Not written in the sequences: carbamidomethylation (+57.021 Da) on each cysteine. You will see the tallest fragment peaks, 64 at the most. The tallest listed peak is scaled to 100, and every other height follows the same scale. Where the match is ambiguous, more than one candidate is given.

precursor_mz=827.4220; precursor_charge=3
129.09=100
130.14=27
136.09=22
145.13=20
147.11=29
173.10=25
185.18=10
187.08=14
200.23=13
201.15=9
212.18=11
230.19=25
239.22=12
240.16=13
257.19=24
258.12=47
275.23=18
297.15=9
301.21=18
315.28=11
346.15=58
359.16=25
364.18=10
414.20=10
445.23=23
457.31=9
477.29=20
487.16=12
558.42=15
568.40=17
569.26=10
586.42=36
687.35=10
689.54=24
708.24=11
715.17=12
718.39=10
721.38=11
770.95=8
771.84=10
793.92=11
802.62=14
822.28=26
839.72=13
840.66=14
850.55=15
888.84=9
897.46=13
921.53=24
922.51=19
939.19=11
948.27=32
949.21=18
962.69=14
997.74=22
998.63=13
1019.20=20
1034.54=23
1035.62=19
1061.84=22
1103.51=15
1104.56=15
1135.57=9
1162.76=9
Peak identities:
| m/z | ion |
|---|---|
| 147.11 | y1 |
| 275.23 | y2 |
| 346.15 | y3 |
| 445.23 | y4 |
| 558.42 | y5 |
| 721.38 | y6 |
| 850.55 | y7 |
| 921.53 | y8 |
| 1034.54 | y9 |
| 1162.76 | y10 |
| 689.54 | y13++ |
| 897.46 | y17++ |
| 948.27 | y18++ |
| 997.74 | y19++ |
| 1061.84 | y20++ |
| 173.10 | b2 |
| 230.19 | b3 |
| 359.16 | b4 |
| 487.16 | b5 |
| 586.42 | b6 |
| 687.35 | b7 |
| 129.09 | y1-H2O |
| 257.19 | y2-H2O |
| 258.12 | y2-NH3 |
| 145.13 | a2 |
| 1103.51 | b11 or b22++ |
| 136.09 | immonium Y |
| 1035.62 | y9 13C |
Proposed sequence: TAGEKVTDEGDGGTKIAEYLVAQK, probability 99%
Modifications: none; Chemical formula: C106H174N28O40; Intensity explained: 60%; Backbone bonds with an ion: 17 of 23; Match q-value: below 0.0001; Source protein: Electron transfer flavoprotein subunit beta (etfB, I7G6A9); Location: 238-261; Order not shown by the fragments: T1-A2, D8-D11, G12-T14

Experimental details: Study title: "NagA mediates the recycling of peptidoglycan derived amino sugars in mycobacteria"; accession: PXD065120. Origin (species): Mycolicibacterium smegmatis. Experimental condition: material: whole cells; medium: Middlebrook 7H9; time: mid-exponential phase (OD600 0.8); genotype: wild type. Protease: trypsin. Analysis was carried out on Orbitrap Fusion. The fragment scans are low resolution (about ±0.5 m/z).